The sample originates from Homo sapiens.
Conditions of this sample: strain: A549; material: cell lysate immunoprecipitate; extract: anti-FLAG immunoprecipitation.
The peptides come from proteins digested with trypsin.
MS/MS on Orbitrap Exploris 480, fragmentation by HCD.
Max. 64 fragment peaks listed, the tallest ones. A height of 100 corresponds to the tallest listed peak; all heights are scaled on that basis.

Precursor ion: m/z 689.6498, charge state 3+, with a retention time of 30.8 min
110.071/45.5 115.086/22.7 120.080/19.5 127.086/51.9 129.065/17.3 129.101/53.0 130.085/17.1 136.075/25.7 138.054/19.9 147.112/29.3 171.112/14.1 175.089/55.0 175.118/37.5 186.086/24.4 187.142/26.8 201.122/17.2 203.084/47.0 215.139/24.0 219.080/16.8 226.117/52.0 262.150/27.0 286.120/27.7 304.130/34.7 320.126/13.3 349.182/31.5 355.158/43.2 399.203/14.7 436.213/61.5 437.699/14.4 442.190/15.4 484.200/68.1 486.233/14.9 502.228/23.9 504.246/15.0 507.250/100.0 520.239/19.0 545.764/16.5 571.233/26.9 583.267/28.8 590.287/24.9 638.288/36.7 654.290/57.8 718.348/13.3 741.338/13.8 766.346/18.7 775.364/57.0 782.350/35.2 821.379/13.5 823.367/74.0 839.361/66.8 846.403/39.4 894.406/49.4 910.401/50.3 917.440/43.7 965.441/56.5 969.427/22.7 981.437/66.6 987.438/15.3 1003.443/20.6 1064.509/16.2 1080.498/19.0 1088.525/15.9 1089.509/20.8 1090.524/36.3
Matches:
1. AMTLSPQEEVAAGQM[Oxidation]ASSSR [0.95]
Mods: oxidation on M15
Monoisotopic mass: 2065.9409 Da
Error: -6.4 ppm
Matched intensity: 54%
Backbone bonds with an ion: 14 of 19
From protein: Transforming acidic coiled-coil-containing protein 3 (TACC3, Q9Y6A5)
Residues: 313-332
Organism: Homo sapiens
Measured neutral mass: 2065.928 Da
Residues whose order the peaks leave open: A1-M2, L4-S5, P6-E9
Marked peaks: 175.089 is a2+, 175.118 is y1+, 203.084 is b2+, 262.150 is y2+, 286.120 is b3-H2O+, 304.130 is b3+, 349.182 is y3+, 355.158 is int. PQE, 399.203 is b4-H2O+, 436.213 is y4+, 442.190 is int. SPQE, 484.200 is int. PQEE, 486.233 is b5-H2O+, 504.246 is b5+, 507.250 is y5+, 583.267 is int. PQEEV, 590.287 is y6-CH4SO+, 654.290 is y6+, 718.348 is y7-CH4SO+, 775.364 is y8-CH4SO+, 782.350 is y7+, 839.361 is y8+, 846.403 is y9-CH4SO+, 910.401 is y9+, 917.440 is y10-CH4SO+, 969.427 is b9-H2O+, 981.437 is y10+, 987.438 is b9+, 1080.498 is y11+